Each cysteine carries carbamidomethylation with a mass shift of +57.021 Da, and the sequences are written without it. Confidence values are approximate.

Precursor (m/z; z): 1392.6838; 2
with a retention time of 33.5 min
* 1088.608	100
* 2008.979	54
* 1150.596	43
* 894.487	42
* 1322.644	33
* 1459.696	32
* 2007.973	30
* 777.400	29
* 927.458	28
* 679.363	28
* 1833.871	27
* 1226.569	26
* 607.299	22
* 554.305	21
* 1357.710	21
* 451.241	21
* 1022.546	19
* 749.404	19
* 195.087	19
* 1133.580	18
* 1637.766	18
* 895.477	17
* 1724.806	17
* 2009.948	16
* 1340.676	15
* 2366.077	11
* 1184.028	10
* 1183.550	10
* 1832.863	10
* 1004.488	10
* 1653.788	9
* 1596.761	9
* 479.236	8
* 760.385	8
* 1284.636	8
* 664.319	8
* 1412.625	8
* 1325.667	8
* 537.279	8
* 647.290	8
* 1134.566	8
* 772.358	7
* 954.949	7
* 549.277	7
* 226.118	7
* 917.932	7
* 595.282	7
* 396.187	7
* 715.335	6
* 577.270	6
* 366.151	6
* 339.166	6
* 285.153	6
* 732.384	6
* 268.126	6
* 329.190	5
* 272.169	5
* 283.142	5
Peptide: GHNGLQGLP[Oxidation]GIAGHHGDQGAPGSVGPAGPR
Match probability: 70%
Assignments: 272.169 (y2) | 329.190 (y3) | 554.305 (y6) | 894.487 (y10) | 1022.546 (y12) | 1150.596 (y13) | 1322.644 (y15) | 1459.696 (y16) | 1596.761 (y17) | 1653.788 (y18) | 1724.806 (y19) | 2007.973 (y22) | 1004.488 (y22(2+)) | 195.087 (b2) | 366.151 (b4) | 479.236 (b5) | 607.299 (b6) | 664.319 (b7) | 777.400 (b8) | 1325.667 (b14) | 760.385 (b16(2+)) | 537.279 (y6-NH3) | 1133.580 (y13-NH3) | 647.290 (b7-NH3) | 451.241 (a5) | 749.404 (a8) | 226.118 (internal GAP) | 283.142 (internal GAPG) | 285.153 (internal NGL) | 549.277 (internal P[Oxidation]GIAGH) | 2008.979 (y22 iso1)

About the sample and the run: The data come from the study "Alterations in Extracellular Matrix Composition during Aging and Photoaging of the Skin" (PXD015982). Species of origin: Homo sapiens. Conditions of this sample: material: skin, hip. The proteins had been digested by trypsin. Note that the instrument was LTQ Orbitrap Velos.